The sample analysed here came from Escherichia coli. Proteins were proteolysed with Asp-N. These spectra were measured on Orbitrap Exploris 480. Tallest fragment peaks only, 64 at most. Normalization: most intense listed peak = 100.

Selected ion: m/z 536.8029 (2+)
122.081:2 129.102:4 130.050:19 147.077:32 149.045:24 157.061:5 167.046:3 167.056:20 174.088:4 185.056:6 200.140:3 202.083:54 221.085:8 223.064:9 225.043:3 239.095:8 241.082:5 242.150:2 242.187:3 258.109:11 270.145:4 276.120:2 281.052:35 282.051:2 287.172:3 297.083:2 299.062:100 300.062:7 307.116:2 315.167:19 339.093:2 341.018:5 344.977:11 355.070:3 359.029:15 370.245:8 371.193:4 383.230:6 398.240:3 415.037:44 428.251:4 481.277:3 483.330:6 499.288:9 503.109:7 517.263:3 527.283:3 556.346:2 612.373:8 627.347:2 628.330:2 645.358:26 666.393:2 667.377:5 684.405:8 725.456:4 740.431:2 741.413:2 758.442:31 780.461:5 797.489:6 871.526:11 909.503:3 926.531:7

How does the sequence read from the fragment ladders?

The precursor at m/z 536.8029, charge 2+, has a neutral mass of 1071.591 Da.

y series, read from the C-terminus, beginning at water plus a proton (19.018):
y1 147.077: +128.059 = Q
y2 276.120: +129.043 = E
y4 517.263: +241.143 = a gap that may be L/I + Q (this step gives no order)
y5 645.358: +128.095 = K
y6 758.442: +113.084 = L/I
y7 871.526: +113.084 = L/I
Mass difference, last y ion to MH+: 201.07 = a gap that may be N + S (this step gives no order)

b ladder, read from the N-terminal end, beginning with a proton (1.007):
b2 202.083: +201.076 = a gap that may be N + S (this step gives no order)
b3 315.167: +113.084 = L/I
b4 428.251: +113.084 = L/I
b5 556.346: +128.095 = K
b6 684.405: +128.059 = Q
b7 797.489: +113.084 = L/I
b8 926.531: +129.042 = E
Gap between the last b ion and the whole peptide (MH+, less water): 128.06 = Q

Partial sequence: (201.076 Da)LLKQLEQ. L is written for L/I.

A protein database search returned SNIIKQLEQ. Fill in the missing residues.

SN weighs 201.075, for the gap of 201.076.
Whole peptide: calculated 1071.592 Da, measured 1071.591.

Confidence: 0.99
Fragment matches:
m/z 147.077: y1
m/z 276.120: y2
m/z 517.263: y4
m/z 645.358: y5
m/z 758.442: y6
m/z 871.526: y7
m/z 202.083: b2
m/z 315.167: b3
m/z 428.251: b4
m/z 556.346: b5
m/z 684.405: b6
m/z 797.489: b7
m/z 926.531: b8
m/z 130.050: y1-17
m/z 258.109: y2-18
m/z 371.193: y3-18
m/z 627.347: y5-18
m/z 628.330: y5-17
m/z 740.431: y6-18
m/z 741.413: y6-17
m/z 185.056: b2-17
m/z 666.393: b6-18
m/z 667.377: b6-17
m/z 780.461: b7-17
m/z 909.503: b8-17
m/z 174.088: a2
m/z 287.172: a3
m/z 242.150: QL internal
m/z 242.187: IK internal
m/z 370.245: IKQ internal
m/z 483.330: IIKQ internal
m/z 499.288: KQLE internal